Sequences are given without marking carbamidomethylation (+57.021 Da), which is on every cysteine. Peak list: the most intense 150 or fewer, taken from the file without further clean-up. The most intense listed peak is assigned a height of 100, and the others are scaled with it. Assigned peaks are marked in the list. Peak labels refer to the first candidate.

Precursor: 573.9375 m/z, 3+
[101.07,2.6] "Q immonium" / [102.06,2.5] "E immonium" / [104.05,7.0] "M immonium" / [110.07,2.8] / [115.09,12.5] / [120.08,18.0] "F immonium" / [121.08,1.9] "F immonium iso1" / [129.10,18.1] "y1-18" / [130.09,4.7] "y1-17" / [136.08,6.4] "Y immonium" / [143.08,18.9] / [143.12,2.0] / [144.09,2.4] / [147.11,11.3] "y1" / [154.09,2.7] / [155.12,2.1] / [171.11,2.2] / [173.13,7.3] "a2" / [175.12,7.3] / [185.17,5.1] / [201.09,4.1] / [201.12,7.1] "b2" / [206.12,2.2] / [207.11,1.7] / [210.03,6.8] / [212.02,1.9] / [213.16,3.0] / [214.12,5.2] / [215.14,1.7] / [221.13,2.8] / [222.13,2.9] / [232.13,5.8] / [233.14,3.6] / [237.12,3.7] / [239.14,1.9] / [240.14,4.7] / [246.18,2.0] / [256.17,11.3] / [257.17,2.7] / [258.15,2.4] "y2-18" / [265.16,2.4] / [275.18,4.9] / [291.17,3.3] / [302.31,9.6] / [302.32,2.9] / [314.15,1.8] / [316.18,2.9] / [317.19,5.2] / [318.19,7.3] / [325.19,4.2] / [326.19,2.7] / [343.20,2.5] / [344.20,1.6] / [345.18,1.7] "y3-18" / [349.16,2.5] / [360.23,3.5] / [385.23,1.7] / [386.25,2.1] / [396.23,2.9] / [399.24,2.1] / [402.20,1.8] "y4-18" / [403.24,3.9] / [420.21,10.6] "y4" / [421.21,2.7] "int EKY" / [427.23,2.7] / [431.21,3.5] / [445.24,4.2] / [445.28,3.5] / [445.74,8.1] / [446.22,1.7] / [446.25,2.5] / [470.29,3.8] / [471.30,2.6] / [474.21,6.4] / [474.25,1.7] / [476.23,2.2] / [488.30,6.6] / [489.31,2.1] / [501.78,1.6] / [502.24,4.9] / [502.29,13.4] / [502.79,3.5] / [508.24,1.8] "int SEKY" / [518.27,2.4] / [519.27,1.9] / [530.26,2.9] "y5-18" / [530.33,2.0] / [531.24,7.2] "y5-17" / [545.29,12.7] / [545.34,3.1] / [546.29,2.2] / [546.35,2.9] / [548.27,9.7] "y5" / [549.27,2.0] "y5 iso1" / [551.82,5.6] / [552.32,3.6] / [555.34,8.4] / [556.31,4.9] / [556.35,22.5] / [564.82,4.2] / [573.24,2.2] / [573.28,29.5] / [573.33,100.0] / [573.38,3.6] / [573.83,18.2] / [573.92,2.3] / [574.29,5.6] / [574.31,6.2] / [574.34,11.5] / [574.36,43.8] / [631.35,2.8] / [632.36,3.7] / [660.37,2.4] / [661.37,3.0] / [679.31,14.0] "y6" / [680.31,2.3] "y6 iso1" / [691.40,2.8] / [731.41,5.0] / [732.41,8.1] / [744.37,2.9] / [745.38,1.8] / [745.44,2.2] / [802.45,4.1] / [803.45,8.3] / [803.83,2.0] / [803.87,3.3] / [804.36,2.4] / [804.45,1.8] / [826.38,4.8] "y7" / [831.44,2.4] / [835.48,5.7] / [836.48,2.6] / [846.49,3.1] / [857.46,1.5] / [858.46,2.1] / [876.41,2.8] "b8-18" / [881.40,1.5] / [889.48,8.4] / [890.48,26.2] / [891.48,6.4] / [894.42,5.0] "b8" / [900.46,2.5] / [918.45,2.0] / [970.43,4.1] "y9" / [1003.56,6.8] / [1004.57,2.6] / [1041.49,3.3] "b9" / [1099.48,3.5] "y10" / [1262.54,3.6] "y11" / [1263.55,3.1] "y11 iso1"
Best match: LSEKYEGSFMQGSEK (prob. 0.99)
Modified residues: none
Share of listed intensity explained: 20%
Bonds covered: 9 of 14
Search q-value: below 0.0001
Protein match: Complement component C6 (C6, Q29RU4)
Position in protein: 425-439
Residues whose order the peaks leave open: L1-S2, E3-K4, G7-S8, G12-E14

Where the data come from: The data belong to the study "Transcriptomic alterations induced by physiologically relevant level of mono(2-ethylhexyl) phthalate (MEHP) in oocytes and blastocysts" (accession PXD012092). Sample organism: Bos taurus. Experimental condition: material: in vitro matured oocytes (pool of 200). Proteins were subjected to digestion with trypsin. Instrument of acquisition: Q Exactive.